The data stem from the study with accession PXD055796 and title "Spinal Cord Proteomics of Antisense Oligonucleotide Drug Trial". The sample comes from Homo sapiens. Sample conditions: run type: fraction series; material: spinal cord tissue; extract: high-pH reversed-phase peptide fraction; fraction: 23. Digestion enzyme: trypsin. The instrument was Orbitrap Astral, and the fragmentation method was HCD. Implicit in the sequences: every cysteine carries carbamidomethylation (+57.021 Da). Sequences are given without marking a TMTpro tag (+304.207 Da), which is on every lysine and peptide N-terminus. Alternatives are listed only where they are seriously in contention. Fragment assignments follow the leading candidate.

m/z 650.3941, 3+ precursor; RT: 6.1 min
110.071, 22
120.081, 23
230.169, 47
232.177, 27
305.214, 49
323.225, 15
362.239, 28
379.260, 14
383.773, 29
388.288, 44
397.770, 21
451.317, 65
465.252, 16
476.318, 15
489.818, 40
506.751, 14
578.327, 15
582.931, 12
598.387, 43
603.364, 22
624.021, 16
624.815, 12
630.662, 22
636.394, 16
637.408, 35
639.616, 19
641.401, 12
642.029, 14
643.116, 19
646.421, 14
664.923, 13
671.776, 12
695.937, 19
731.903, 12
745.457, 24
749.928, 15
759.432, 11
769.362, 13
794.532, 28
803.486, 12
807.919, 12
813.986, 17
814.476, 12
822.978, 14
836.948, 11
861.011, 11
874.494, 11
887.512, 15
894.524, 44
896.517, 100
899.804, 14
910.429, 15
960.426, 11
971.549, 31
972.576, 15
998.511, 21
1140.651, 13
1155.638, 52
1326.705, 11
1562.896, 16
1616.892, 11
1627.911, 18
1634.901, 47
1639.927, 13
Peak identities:
| m/z | ion |
|---|---|
| 451.317 | y(1) |
| 598.387 | y(2) |
| 745.457 | y(3) |
| 874.494 | y(4) |
| 971.549 | y(5) |
| 1155.638 | y(7) |
| 578.327 | y(7)++ |
| 362.239 | b(1) |
| 794.532 | b(2) |
| 397.770 | b(2)++ |
| 489.818 | b(4)++ |
| 749.928 | b(8)++ |
| 120.081 | imm. F |
| 305.214 | tag ion |
Peptide candidates:
  GKPSPEFFK (almost certain, 99%)
Monoisotopic mass: 1948.1604 Da
Share of listed intensity explained: 31%
Bond coverage: 7 of 8
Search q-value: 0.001
From protein: Phospholysine phosphohistidine inorganic pyrophosphate phosphatase (LHPP, Q9H008)
Position in protein: 188-196
Protein's organism: Homo sapiens
Specificity: one end was not made by the enzyme